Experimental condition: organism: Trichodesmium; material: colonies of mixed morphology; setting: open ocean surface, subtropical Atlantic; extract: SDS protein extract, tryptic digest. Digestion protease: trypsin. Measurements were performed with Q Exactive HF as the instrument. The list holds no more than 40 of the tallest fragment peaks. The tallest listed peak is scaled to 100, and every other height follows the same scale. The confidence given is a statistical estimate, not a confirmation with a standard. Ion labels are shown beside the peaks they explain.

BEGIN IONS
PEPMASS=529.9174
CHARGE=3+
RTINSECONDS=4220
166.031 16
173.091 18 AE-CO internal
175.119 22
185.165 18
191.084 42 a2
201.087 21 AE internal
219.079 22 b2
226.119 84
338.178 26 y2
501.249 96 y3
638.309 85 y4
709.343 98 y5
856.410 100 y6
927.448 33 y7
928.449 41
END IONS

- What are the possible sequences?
  M[+15.9949]AEANKAFAHYRY [very strong, 99%]

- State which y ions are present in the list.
  y2, y3, y4, y5, y6 and y7.